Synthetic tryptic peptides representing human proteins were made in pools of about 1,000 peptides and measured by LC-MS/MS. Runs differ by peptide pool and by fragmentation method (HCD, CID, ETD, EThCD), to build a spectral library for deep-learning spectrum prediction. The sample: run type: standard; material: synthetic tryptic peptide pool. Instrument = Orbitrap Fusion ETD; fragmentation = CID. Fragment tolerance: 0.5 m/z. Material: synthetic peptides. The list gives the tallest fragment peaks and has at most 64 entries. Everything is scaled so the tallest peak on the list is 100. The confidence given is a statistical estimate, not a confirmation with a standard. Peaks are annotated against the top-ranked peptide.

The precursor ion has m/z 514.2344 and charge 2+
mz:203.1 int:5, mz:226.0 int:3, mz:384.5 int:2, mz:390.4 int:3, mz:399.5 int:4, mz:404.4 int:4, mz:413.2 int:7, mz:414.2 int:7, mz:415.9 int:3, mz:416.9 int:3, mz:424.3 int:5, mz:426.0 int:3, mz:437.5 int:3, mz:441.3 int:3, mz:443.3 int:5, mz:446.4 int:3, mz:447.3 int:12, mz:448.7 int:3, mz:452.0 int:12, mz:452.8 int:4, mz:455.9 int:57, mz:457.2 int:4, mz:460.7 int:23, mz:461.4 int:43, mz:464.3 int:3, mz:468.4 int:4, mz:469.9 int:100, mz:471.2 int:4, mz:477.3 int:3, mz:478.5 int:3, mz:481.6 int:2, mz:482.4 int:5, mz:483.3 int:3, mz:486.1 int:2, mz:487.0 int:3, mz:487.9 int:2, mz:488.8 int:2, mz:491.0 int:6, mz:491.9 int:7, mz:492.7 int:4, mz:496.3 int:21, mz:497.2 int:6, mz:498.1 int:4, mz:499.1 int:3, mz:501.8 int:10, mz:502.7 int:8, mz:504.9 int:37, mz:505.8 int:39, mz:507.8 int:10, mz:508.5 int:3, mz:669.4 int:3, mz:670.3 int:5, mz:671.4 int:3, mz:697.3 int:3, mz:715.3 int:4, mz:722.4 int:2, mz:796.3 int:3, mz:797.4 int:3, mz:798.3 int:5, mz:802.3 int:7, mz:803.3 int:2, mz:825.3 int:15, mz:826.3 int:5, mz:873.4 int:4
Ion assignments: 203.1: y2, 715.3: y6, 802.3: y7, 873.4: y8, 226.0: b3, 825.3: b8, 469.9: b9²⁺, 460.7: b9-H2O²⁺, 504.9: p-H2O²⁺, 803.3: y7+i, 826.3: b8+i
Sequence: GPASSHC[Carbamidomethyl]QLA
Posterior probability: 99%
PTMs: carbamidomethylation on C7; Elemental formula: C41H66N14O15S; Mass error: -1.0 ppm; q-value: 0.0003; Peptide ends: one end was not made by the enzyme; Residues whose order the peaks leave open: G1-P2, S5-Q8